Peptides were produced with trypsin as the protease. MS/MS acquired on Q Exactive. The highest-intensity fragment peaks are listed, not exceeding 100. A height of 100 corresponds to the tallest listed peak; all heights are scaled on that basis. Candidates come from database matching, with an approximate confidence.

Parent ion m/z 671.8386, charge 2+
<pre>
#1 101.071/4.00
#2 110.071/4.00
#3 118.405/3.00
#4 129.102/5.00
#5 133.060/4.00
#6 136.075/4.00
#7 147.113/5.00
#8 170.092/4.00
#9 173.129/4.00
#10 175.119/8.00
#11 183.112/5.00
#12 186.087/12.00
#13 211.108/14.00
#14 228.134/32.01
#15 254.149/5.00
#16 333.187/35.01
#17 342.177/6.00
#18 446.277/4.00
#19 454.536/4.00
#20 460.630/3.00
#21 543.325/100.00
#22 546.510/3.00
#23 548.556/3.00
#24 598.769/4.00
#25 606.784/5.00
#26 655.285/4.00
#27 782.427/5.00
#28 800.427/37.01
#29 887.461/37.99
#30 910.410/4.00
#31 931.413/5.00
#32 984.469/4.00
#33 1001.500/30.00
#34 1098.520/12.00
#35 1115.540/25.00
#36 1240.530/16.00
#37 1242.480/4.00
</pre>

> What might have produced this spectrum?
LNNNSEQPIGTR (confident)

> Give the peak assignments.
101.07 (imm. Q) | 175.12 (y1) | 211.11 (b2-NH3) | 228.13 (b2) | 333.19 (y3) | 342.18 (b3) | 446.28 (y4) | 543.33 (y5) | 606.78 (y11-NH3^2+) | 800.43 (y7) | 887.46 (y8) | 984.47 (y9-NH3) | 1001.50 (y9) | 1098.52 (y10-NH3) | 1115.54 (y10)

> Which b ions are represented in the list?
b2 and b3.

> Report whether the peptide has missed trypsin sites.
Count: 0.